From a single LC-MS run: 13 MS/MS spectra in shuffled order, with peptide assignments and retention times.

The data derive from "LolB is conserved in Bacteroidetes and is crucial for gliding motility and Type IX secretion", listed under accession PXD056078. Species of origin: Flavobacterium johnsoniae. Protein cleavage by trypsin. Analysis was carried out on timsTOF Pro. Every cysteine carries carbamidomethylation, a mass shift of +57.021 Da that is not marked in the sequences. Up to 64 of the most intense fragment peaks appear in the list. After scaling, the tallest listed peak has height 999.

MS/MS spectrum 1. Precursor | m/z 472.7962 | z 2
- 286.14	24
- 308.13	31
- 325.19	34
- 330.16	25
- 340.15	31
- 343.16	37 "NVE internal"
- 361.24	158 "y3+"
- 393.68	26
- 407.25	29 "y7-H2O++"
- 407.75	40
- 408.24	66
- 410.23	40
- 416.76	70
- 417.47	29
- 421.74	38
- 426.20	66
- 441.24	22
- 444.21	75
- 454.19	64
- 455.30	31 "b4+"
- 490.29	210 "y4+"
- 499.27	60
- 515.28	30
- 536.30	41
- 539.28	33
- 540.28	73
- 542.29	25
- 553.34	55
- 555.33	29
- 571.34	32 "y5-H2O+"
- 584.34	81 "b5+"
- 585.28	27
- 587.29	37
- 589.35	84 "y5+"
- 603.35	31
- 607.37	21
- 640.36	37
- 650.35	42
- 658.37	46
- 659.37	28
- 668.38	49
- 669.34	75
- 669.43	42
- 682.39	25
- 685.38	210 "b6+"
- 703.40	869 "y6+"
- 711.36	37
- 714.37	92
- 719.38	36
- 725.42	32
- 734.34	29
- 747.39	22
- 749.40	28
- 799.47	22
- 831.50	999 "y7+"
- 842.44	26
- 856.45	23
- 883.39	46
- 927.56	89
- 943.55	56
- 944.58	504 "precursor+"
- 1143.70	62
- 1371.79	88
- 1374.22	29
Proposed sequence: IKNVETIK (prob. 99%)
Retention time: 13.1 min

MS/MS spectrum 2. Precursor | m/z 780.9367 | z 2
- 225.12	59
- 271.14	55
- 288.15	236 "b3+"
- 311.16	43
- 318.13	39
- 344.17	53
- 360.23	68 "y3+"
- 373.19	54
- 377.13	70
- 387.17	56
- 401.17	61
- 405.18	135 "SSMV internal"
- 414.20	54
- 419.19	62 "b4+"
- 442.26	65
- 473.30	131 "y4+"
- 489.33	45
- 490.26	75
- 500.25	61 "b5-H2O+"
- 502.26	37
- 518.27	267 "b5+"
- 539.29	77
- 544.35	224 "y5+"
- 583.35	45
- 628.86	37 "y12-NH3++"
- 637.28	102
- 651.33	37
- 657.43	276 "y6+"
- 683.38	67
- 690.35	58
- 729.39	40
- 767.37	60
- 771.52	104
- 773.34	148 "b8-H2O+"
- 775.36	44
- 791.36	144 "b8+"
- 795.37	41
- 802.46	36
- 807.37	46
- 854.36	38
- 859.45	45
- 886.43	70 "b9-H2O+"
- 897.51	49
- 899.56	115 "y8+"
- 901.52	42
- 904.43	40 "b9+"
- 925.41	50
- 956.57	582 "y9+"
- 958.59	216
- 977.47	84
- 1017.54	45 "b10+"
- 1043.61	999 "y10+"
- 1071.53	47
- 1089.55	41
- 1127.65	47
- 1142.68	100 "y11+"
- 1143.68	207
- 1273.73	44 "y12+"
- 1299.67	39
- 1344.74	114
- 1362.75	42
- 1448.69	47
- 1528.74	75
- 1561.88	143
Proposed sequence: LSSMVSGEIIALNVK (prob. 99%)
Retention time: 44.8 min

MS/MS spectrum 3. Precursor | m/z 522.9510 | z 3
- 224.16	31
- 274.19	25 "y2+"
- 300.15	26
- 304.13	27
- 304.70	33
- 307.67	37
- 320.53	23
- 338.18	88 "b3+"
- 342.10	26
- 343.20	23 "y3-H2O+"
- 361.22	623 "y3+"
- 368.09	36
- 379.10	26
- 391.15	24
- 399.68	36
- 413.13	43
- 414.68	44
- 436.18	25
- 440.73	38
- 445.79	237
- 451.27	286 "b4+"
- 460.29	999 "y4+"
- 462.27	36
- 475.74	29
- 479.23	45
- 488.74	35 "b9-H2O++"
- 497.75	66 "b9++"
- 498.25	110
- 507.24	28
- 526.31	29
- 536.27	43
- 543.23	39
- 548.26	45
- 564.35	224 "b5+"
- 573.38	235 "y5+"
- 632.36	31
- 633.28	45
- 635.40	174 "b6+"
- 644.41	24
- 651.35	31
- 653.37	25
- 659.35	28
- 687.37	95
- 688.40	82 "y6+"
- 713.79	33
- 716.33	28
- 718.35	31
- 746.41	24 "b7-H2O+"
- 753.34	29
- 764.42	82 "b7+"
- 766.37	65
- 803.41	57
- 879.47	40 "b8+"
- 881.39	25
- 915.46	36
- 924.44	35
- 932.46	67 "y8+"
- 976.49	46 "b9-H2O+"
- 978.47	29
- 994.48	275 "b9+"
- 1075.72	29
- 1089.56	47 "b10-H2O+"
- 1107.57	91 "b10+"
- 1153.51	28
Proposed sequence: ISHIIAEDDLVSVR (prob. 99%)
Retention time: 33.7 min

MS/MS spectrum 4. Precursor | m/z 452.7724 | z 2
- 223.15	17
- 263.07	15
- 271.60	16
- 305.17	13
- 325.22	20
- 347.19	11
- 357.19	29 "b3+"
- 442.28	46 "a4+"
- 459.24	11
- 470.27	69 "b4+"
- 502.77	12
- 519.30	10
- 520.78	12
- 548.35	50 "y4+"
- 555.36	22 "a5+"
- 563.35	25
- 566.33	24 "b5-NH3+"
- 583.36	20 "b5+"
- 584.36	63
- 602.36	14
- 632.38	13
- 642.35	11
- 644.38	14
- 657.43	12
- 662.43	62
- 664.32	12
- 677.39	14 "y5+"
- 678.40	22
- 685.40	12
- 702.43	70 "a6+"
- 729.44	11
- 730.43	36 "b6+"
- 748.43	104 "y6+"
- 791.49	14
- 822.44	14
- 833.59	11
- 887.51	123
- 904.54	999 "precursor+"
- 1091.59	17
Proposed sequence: RAELLFR (prob. 99%)
Retention time: 25.9 min

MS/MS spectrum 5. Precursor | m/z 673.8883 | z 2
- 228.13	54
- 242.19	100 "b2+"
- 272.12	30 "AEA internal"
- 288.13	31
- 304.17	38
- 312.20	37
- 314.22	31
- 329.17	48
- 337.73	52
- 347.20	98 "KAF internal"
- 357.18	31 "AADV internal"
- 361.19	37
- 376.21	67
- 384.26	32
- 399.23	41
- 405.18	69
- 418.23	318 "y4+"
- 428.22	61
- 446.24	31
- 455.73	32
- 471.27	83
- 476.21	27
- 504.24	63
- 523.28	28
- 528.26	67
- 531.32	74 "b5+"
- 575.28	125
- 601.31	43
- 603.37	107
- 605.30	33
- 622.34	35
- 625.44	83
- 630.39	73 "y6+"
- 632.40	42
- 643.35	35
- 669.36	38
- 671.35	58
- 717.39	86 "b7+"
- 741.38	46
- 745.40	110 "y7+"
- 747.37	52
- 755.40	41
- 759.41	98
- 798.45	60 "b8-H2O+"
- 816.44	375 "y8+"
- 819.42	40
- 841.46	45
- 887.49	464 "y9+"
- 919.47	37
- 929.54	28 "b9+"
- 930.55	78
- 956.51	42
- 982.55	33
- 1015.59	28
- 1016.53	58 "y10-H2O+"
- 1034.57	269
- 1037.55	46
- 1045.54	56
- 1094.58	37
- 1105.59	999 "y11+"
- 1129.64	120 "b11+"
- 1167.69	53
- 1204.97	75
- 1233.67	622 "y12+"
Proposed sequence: LKAFAADVIAEAK (prob. 99%)
Retention time: 33.6 min

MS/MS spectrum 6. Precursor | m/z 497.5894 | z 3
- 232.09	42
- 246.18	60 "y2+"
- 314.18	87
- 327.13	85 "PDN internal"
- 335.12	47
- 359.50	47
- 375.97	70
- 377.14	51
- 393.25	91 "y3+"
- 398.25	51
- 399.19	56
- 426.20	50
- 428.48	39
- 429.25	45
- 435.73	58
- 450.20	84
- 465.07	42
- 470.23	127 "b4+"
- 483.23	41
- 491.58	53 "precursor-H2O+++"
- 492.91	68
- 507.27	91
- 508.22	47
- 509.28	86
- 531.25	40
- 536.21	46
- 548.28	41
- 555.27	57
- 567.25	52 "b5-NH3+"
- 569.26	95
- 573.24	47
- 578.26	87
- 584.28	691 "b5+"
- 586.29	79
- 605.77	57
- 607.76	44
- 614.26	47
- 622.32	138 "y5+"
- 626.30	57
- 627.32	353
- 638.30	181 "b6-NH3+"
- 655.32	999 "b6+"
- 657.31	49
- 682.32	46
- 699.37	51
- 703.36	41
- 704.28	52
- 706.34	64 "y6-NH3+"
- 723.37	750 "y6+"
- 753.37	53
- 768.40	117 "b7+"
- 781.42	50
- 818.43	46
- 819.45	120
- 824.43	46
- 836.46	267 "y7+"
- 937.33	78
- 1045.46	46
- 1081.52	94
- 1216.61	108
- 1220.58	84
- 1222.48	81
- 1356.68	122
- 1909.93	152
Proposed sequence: TRPDNALTNDFVK (prob. 99%)
Retention time: 27.1 min

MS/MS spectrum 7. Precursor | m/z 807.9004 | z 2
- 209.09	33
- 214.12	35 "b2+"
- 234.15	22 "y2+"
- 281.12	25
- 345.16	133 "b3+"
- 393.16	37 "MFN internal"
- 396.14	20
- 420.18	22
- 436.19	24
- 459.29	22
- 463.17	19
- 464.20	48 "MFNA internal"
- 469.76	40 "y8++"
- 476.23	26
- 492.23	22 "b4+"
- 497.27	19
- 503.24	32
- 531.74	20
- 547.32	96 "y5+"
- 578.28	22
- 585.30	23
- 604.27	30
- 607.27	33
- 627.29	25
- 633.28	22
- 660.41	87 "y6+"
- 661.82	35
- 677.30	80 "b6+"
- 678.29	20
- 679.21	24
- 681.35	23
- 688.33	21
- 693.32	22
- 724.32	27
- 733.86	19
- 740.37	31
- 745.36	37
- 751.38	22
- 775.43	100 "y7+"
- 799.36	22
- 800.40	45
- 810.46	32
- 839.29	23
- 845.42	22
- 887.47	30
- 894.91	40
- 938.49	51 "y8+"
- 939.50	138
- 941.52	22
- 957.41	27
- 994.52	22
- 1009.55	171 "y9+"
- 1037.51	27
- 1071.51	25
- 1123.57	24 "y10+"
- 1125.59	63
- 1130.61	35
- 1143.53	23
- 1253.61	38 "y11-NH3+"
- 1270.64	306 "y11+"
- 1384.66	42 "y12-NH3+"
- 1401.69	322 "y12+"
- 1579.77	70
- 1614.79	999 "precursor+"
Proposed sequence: NVMFNAYDIANKSK (prob. 99%)
Retention time: 32.4 min

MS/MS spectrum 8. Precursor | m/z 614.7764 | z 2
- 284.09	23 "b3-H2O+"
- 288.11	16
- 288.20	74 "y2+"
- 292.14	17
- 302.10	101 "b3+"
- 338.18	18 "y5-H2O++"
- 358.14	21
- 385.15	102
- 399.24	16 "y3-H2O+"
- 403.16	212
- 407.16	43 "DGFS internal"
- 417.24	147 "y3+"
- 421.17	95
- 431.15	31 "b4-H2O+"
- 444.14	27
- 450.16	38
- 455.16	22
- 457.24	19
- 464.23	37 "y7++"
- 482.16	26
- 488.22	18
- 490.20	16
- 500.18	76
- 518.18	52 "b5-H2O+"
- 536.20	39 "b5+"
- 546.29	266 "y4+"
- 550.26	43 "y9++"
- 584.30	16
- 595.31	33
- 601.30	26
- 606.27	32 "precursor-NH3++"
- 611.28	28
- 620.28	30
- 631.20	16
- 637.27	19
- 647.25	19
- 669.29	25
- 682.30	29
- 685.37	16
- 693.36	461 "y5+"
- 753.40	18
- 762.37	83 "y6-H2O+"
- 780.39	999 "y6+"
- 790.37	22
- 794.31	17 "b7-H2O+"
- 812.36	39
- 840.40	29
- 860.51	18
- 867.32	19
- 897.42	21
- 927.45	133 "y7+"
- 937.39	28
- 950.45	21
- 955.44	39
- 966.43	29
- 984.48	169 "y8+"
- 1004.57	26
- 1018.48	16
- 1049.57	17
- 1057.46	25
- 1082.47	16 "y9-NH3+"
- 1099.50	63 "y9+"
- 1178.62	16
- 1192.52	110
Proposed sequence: EDGFSFEEIR (prob. 99%)
Retention time: 37.5 min

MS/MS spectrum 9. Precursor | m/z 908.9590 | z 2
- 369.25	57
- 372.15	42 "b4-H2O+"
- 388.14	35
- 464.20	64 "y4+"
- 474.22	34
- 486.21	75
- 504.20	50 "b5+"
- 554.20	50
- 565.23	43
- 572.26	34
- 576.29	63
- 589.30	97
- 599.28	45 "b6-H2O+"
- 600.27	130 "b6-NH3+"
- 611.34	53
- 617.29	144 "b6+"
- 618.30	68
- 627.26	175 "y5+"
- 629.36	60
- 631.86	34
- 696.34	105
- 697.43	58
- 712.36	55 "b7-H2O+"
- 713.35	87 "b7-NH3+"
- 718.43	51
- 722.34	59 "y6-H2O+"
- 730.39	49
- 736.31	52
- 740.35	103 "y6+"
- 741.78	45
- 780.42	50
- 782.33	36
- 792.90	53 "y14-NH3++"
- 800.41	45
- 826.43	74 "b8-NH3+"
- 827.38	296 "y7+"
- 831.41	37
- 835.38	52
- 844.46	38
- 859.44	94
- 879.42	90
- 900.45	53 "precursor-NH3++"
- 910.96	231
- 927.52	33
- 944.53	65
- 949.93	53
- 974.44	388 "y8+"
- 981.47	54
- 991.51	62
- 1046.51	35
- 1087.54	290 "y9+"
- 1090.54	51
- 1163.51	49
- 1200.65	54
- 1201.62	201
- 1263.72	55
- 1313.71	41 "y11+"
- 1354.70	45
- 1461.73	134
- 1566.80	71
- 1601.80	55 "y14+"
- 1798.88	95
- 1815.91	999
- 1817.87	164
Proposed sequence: SQSSNLLIFSLYSDDK (prob. 99%)
Retention time: 50.5 min

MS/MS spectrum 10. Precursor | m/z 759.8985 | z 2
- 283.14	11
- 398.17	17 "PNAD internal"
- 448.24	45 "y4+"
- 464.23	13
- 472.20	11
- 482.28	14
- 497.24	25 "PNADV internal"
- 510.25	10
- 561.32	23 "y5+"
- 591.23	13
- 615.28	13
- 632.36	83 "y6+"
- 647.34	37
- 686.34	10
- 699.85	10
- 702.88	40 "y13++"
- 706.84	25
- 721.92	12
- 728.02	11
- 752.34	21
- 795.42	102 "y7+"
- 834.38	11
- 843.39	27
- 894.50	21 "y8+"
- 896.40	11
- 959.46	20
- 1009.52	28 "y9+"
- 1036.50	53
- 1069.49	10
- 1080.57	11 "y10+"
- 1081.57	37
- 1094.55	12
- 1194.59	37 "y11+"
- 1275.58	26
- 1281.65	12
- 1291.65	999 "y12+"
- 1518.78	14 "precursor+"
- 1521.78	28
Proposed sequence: NLPNADVYAIDVSK (prob. 99%)
Retention time: 36.2 min

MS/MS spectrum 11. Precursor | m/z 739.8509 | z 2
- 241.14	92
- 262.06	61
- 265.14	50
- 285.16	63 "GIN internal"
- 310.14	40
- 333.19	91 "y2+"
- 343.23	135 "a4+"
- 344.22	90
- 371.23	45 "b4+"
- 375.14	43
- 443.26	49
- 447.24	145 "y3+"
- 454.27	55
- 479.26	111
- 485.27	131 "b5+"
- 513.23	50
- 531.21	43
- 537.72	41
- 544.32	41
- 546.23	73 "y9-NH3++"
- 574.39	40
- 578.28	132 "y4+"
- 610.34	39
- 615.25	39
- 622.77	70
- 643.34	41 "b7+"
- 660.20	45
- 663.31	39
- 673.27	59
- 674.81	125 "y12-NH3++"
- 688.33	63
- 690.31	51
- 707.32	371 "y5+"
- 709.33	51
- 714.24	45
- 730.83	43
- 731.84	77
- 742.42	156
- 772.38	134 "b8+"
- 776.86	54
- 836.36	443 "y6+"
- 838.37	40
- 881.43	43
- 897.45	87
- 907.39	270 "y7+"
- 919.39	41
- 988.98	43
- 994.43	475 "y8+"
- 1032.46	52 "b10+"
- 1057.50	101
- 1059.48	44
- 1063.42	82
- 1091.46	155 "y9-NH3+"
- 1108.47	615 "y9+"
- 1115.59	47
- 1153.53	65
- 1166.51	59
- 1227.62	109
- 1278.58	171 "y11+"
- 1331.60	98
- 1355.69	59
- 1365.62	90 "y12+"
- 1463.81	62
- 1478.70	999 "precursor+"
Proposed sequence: ISGINSAEEMNWK (prob. 99%)
Retention time: 32.5 min

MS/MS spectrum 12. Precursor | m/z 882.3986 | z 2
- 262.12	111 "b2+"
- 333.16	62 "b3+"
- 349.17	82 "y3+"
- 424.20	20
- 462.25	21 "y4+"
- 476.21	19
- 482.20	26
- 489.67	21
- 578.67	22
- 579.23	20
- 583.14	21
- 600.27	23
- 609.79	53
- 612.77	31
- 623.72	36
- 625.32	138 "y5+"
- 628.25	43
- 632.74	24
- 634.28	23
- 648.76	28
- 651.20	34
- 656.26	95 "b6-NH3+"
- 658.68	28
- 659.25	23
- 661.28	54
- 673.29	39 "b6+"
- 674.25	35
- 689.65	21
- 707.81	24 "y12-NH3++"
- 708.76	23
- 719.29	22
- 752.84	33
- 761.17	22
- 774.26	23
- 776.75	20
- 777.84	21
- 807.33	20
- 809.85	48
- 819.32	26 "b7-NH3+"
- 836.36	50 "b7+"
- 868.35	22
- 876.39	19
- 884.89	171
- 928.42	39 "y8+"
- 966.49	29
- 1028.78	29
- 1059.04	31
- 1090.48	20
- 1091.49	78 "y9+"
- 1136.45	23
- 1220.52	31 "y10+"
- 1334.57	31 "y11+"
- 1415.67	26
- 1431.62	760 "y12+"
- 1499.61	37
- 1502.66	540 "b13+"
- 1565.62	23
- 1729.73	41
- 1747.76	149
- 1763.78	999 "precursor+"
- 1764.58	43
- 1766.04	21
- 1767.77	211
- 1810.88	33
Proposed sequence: FNAPNEYSSEYISDK (prob. 99%)
Retention time: 29.3 min

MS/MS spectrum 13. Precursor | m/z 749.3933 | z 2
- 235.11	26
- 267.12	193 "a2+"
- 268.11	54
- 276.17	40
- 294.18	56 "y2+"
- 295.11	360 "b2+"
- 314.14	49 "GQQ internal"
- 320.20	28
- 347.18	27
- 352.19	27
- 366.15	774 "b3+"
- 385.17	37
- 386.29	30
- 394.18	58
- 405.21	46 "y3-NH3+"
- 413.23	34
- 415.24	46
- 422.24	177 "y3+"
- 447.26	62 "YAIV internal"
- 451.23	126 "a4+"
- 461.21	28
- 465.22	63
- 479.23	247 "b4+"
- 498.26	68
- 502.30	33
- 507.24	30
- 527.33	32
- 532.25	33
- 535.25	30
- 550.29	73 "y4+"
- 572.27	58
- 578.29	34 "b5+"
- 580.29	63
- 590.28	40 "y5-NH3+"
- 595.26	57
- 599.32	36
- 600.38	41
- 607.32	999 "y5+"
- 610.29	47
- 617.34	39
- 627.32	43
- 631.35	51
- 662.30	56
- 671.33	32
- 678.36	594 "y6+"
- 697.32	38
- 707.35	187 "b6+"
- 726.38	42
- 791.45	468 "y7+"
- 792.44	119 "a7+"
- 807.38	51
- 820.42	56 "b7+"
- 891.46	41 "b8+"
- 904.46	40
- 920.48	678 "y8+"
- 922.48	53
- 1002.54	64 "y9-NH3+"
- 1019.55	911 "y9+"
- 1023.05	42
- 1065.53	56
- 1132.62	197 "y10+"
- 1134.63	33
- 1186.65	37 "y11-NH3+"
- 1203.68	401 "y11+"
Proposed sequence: MYAIVEIAGQQFK (prob. 99%)
Retention time: 45.3 min